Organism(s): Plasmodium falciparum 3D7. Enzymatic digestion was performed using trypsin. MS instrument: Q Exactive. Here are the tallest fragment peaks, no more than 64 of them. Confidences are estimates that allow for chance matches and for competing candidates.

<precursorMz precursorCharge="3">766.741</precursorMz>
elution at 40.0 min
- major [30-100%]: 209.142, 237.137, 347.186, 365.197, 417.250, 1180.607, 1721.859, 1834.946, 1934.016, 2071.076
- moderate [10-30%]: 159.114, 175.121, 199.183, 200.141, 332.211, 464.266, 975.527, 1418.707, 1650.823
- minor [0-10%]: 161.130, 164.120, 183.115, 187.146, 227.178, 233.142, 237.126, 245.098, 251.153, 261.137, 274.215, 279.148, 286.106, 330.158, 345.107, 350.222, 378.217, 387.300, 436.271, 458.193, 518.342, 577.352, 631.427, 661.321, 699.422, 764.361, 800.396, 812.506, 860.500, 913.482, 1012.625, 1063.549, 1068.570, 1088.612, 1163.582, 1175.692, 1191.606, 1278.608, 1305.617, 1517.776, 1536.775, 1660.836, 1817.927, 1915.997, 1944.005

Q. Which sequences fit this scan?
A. NIHVIANQLDSYLREDLER 0.90

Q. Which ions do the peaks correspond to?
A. y1 = 175.121, y3 = 417.250, y5 = 661.321, y9 = 1180.607, y12 = 1536.775, y13 = 1650.823, y14 = 1721.859, y15 = 1834.946, y16 = 1934.016, y17 = 2071.076, b3 = 365.197, b4 = 464.266, b5 = 577.352, y6-NH3 = 800.396, y7-NH3 = 913.482, y9-NH3 = 1163.582, y10-NH3 = 1278.608, y15-NH3 = 1817.927, y16-H2O = 1915.997, b3-H2O = 347.186, a2 = 200.141, a4 = 436.271, int HV-CO = 209.142, int HV = 237.137, int IH = 251.153, int IHV = 350.222

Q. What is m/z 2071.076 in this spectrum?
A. Peak m/z 2071.076 -> y17: the last 17 residues (HVIANQLDSYLREDLER), charge 1+.